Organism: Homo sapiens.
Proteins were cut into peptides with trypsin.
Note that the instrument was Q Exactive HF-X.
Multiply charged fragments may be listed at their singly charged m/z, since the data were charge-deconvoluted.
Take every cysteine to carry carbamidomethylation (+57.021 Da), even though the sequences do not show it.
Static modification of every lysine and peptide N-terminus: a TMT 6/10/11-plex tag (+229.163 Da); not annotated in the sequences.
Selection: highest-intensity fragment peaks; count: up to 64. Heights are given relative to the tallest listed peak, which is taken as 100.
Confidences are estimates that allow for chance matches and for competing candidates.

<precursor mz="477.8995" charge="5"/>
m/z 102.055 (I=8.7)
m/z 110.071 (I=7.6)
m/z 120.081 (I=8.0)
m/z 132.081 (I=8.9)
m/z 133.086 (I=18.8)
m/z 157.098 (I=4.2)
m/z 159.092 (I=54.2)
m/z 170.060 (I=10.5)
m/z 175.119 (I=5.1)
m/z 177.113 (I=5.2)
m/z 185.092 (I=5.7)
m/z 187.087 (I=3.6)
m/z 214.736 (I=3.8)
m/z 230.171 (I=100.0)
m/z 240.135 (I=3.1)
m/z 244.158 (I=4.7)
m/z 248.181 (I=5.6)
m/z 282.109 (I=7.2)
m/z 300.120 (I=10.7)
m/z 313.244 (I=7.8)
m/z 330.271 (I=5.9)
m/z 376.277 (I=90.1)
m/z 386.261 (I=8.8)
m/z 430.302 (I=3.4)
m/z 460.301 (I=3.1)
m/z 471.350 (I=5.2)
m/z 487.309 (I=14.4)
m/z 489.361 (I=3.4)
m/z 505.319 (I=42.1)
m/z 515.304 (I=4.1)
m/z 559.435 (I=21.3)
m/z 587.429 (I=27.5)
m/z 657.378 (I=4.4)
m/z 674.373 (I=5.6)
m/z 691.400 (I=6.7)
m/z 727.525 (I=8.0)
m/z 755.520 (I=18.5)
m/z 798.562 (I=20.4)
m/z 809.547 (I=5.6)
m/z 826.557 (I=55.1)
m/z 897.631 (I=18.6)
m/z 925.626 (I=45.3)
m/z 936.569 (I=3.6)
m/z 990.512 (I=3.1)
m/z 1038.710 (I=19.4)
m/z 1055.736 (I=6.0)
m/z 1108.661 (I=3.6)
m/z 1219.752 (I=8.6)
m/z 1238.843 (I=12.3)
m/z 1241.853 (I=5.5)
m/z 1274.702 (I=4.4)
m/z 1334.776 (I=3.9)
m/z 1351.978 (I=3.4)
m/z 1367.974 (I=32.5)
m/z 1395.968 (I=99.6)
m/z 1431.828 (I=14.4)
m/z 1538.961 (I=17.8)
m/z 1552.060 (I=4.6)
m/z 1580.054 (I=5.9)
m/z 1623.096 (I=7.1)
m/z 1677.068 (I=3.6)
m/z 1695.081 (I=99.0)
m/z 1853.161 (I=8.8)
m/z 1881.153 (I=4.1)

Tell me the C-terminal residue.
Lysine, symbol K.

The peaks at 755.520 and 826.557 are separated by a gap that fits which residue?
Gap of 71.037 observed, consistent with residue mass 71.037 for alanine (A).

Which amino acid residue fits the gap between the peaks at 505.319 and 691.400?
They sit 186.081 apart, and that matches tryptophan (W) (residue mass 186.079).

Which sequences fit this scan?
KPAAVLKPSDWEK 99%

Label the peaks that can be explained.
102.055 E immonium; 157.098 internal PS-CO; 159.092 W immonium; 185.092 internal PS; 230.171 whole tag; 240.135 internal PAA; 244.158 y2-H2O++; 282.109 internal PSD-H2O; 300.120 internal PSD; 376.277 y1+; 471.350 internal LK; 487.309 y2-H2O+; 505.319 y2+; 559.435 a1+; 587.429 b1+; 657.378 internal KPSD; 674.373 y3-NH3+; 691.400 y3+; 727.525 a3+; 755.520 b3+; 798.562 a4+; 809.547 internal PAAVLK; 826.557 b4+; 897.631 a5+; 925.626 b5+; 990.512 y6+; 1038.710 b6+; 1367.974 a7+; 1395.968 b7+; 1552.060 a9+; 1580.054 b9+; 1677.068 b10-H2O+; 1695.081 b10+; 1853.161 a11+; 1881.153 b11+

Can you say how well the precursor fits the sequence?
The calculated value is m/z 477.8993, and the resulting error is +0.3 ppm.

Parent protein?
5'-3' exoribonuclease 2 (XRN2, Q9H0D6), residues 776 to 788.

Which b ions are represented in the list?
b1, b3, b4, b5, b6, b7, b9, b10 and b11.